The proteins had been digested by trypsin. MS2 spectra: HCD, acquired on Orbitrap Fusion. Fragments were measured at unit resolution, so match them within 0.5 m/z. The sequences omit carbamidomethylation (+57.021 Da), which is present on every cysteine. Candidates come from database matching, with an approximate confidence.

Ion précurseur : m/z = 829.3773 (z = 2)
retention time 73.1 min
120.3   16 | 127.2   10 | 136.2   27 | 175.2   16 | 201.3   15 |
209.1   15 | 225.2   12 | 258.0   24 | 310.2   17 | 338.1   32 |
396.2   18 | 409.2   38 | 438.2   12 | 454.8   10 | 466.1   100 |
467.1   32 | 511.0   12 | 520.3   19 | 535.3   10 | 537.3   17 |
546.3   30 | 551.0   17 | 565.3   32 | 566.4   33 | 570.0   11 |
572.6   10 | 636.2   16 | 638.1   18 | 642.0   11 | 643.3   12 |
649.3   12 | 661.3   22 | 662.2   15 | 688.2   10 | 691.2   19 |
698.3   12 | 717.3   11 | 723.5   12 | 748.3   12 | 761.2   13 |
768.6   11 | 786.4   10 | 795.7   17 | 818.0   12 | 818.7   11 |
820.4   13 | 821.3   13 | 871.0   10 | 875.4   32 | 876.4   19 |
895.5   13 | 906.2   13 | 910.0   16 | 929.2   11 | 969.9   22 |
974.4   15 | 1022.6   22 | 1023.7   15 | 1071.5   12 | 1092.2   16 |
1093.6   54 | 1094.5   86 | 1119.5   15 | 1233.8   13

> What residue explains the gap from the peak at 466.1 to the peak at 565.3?
A difference of 99.2 is observed; it matches valine (V), residue mass 99.1.

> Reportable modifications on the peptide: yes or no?
Yes, it bears cyclisation to pyroglutamate on the N-terminus.

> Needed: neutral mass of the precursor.
It is 1656.740 Da, since (m/z − 1.00728) × 2 gives that value.

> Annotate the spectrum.
y1 = 175.2; y5 = 546.3; y6 = 661.3; y8 = 875.4; y9 = 1022.6; y10 = 1093.6; b2 = 209.1; b3 = 338.1; b4 = 409.2; b5 = 466.1; b6 = 565.3; b7 = 636.2; y6-H2O = 643.3; b11-H2O = 1094.5; a3 = 310.2; a6 = 537.3; a5 or y8++ = 438.2; precursor-H2O++ = 820.4; b5 M+1 = 467.1; y8 M+1 = 876.4; y9 M+1 = 1023.7

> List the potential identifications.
{"[Gln->pyro-Glu]-QPEAGVAFDVDGDQAR": 0.99}

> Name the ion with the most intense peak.
The peak at m/z 466.1 is assigned to b5, which represents the first 5 residues (QPEAG), charge 1+.

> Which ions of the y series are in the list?
y1, y5, y6, y8, y9 and y10.

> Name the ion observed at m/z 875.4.
The m/z 875.4 peak is y8, meaning the last 8 residues (DVDGDQAR), charge 1+.

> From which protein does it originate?
Putative metallo-beta-lactamase family protein (TK0001_3730, A0A2N9ASS6), residues 228 to 243; it is shared, with other genes numbering 2.